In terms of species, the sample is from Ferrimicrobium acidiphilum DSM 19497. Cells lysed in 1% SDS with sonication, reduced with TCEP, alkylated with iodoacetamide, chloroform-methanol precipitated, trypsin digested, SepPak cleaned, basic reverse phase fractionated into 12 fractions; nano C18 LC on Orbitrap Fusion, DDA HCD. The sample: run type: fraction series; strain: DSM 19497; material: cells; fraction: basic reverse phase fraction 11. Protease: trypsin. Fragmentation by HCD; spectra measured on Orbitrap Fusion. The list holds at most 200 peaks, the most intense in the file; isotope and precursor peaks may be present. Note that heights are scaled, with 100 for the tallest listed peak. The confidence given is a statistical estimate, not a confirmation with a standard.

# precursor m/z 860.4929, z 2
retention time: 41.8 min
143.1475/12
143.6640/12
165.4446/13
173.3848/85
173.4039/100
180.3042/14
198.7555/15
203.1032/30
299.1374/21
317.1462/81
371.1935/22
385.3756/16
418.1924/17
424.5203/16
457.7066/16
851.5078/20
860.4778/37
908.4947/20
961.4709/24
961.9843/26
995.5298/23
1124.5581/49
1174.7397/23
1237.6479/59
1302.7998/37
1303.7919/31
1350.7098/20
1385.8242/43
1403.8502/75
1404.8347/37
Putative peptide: FLLLLNHPILQTPGSG
Certainty: 0.90
PTMs: none
Elemental formula: C81H130N20O21
Calculated monoisotopic mass: 1718.9719 Da
Precursor error: -0.4 ppm
Explained intensity: 35%
Bond coverage: 4 of 15
Organism: Ferrimicrobium acidiphilum
Cleavage: one end was not made by the enzyme
Order not fixed by the main ion series: F1-H7, P8-L10, P13-G16
What each peak is:
317.1462: y4
1403.8502: b12
1385.8242: b12-H2O
1302.7998: b11
1303.7919: b11 isotope
1174.7397: b10
299.1374: y4-H2O
851.5078: b7
418.1924: y5